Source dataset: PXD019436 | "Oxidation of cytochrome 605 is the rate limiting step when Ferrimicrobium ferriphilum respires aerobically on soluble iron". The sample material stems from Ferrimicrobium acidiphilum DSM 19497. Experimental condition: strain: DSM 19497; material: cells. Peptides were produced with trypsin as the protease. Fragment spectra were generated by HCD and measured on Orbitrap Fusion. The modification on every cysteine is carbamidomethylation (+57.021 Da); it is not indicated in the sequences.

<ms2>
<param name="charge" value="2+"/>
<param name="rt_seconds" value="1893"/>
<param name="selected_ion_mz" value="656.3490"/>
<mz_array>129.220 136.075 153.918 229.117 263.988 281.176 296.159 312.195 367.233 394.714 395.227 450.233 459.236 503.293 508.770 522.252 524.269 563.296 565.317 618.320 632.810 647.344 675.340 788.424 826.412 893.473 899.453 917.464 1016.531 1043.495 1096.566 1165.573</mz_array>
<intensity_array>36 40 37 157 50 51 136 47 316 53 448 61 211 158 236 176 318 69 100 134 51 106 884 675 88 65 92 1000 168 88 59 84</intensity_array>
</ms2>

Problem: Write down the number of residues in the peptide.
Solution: The peptide is 12 residues long.

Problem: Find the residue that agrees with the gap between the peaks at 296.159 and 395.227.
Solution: That is a gap of 99.068, so it matches valine (V) (residue mass 99.068).

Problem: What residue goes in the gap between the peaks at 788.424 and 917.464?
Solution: Gap 129.040: glutamate (E), residue mass 129.043.

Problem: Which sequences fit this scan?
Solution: (-17.03)-QALVELGDEARK (prob. 99%)

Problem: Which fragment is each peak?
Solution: [(503.29, "y4"), (618.32, "y5"), (675.34, "y6"), (788.42, "y7"), (394.71, "y7++"), (917.46, "y8"), (459.24, "y8++"), (1016.53, "y9"), (508.77, "y9++"), (565.32, "y10++"), (296.16, "b3"), (395.23, "b4"), (524.27, "b5"), (1165.57, "b11"), (899.45, "y8-H2O"), (450.23, "y8-H2O++"), (367.23, "a4"), (647.34, "prec-H2O++"), (229.12, "int VE")]

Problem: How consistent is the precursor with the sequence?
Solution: Referenced to the computed m/z of 656.3488, the error is +0.3 ppm.